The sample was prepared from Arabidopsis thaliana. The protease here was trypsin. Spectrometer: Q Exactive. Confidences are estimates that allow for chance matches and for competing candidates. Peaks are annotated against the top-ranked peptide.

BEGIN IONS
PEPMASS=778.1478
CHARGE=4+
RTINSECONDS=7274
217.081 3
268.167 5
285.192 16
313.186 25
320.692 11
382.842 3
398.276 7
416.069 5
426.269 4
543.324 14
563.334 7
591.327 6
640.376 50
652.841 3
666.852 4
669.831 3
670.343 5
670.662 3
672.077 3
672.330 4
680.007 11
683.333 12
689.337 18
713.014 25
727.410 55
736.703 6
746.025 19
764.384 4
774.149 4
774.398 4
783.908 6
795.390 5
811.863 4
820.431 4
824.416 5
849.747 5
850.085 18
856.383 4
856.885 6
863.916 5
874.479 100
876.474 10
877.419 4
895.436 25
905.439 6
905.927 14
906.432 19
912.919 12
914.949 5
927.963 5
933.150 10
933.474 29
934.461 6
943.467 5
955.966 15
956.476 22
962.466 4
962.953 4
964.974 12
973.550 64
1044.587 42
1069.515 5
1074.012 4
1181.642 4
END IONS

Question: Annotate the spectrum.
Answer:
ion	m/z
a4	285.19
b4	313.19
y6(2+)	320.69
a5	398.28
b5	426.27
y5	543.32
b6	563.33
y11(2+)	591.33
y6	640.38
b13(2+)	666.85
b19(3+)	689.34
b20(3+)	713.01
y7	727.41
b21(3+)	746.03
b15(2+)	783.91
b8	820.43
y23(3+)	849.75
b16(2+)	863.92
y8	874.48
y24(3+)	895.44
b17-18(2+)	905.44
b17-17(2+)	905.93
b17-17(2+)+i	906.43
y25(3+)	933.15
b18-18(2+)	955.97
b18-18(2+)+i	956.48
b18(2+)	964.97
y9	973.55
y10	1044.59
y11	1181.64

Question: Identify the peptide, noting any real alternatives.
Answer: GAALLHQEGAREVYAC[Carbamidomethyl]TTHAVFSPPAISR [very high, 99%]

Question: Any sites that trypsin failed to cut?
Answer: 1 (after R11).

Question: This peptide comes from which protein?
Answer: Ribose-phosphate pyrophosphokinase 5, chloroplastic (PRS5, O64888), residues 307 to 335 (other genes whose proteins hold it: 1).

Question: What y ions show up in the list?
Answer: y5, y6, y7, y8, y9, y10, y11, y23, y24 and y25.

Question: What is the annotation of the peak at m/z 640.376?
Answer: The peak at m/z 640.376 belongs to y6, i.e. the last 6 residues (PPAISR), charge 1+.